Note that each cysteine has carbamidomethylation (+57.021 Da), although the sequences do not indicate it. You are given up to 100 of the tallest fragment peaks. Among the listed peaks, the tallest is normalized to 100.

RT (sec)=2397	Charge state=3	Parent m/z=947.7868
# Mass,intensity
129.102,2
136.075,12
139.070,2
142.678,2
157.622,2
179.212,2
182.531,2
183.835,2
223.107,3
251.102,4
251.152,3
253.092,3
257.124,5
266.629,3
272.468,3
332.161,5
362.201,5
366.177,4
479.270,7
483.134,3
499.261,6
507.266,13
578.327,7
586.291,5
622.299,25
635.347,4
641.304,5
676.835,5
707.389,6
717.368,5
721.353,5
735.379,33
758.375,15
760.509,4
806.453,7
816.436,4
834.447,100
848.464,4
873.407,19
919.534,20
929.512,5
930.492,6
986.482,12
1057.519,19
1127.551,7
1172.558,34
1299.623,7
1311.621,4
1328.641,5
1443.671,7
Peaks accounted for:
- 129.10: y1-H2O
- 136.08: imm Y
- 223.11: a2
- 251.10: b2
- 332.16: b3-H2O
- 362.20: y3
- 499.26: y4
- 507.27: internal-LQQH
- 586.29: y5
- 641.30: b12-NH3++
- 758.38: y7
- 873.41: y8
- 986.48: y9
- 1057.52: y10
- 1127.55: b10
- 1172.56: y11
- 1311.62: y13-NH3
- 1328.64: y13
- 1443.67: y14
Interpretation: YSVLQQHAEANGVDGVDALDTASHTNK isolated at M+1
Certainty: good, 90%
Protein's organism: Homo sapiens; Precursor neutral mass: 2840.339 Da (M+1 peak); Stretches of unproven order: Y1-S2, V3-A10, N11-V13, G15-V16, T21-A22, T25-K27

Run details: The biological material was derived from Homo sapiens. The peptides result from digestion with trypsin. The data were collected using HCD fragmentation.